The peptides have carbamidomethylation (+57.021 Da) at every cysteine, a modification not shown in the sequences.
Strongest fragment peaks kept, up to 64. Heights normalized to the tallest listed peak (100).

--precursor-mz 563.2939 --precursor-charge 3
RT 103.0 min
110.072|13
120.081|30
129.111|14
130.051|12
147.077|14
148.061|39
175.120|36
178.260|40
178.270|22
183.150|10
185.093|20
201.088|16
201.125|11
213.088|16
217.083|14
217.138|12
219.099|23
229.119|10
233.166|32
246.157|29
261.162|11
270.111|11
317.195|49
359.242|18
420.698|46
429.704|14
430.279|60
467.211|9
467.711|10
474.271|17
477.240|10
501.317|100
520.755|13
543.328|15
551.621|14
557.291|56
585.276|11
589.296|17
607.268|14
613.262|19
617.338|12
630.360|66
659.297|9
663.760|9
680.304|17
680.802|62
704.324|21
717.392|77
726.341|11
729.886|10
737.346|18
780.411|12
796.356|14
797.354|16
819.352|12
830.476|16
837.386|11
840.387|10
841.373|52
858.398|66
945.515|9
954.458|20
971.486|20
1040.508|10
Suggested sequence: QTDRELDLSEALAAR
Confidence: 0.99
Runners-up: none
Monoisotopic mass: 1686.8537 Da
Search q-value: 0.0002
Residues whose order the peaks leave open: D3-D7
Interpreted peaks: 175.120 -> y1, 201.088 -> internal EA, 201.125 -> internal LS, 213.088 -> b2-NH3, 217.083 -> internal TD, 229.119 -> internal LD, 246.157 -> y2, 317.195 -> y3, 420.698 -> b7-H2O++, 429.704 -> b7++, 430.279 -> y4, 477.240 -> b8-H2O++, 501.317 -> y5, 520.755 -> b9-H2O++, 557.291 -> parent-H2O+++, 585.276 -> b10-H2O++, 613.262 -> b5-NH3, 630.360 -> y6, 717.392 -> y7, 726.341 -> b6-NH3, 729.886 -> y13++, 780.411 -> y14++, 830.476 -> y8, 840.387 -> b7-H2O, 841.373 -> b7-NH3, 858.398 -> b7, 954.458 -> b8-NH3, 971.486 -> b8, 1040.508 -> b9-H2O

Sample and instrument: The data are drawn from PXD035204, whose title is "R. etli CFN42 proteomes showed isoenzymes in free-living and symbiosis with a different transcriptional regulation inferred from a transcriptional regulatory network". organism=Rhizobium etli CFN 42. The peptides result from digestion with trypsin. How were the spectra acquired? On LTQ, using HCD.